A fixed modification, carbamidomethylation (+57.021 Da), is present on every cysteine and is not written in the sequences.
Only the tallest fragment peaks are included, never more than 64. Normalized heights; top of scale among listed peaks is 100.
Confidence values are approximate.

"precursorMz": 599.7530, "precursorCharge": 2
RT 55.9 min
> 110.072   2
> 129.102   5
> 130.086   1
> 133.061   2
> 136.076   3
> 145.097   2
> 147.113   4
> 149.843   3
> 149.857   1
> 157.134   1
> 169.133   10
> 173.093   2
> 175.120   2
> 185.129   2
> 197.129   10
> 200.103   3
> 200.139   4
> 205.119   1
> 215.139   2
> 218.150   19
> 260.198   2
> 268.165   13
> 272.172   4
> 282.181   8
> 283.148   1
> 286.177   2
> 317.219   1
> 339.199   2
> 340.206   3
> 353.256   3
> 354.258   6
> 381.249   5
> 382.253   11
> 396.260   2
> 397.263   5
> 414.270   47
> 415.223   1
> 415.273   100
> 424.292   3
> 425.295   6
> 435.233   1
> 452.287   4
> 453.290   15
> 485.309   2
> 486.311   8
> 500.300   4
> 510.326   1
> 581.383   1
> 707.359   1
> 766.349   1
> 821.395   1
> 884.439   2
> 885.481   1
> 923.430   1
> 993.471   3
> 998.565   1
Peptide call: DCNNM[+15.9949]LYPR, probability 90%
Modifications: oxidation on M5
Chemical formula: C48H75N15O17S2
Theoretical neutral mass: 1197.4907 Da
Error: +0.6 ppm
Matched intensity: 3%
Measured neutral mass: 1197.491 Da
Annotated peaks: immonium Y (136.08), y1 (175.12), y2 (272.17), y3 (435.23), y7 (923.43)

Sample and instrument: Cleaved with trypsin. The experiment used HCD for fragmentation.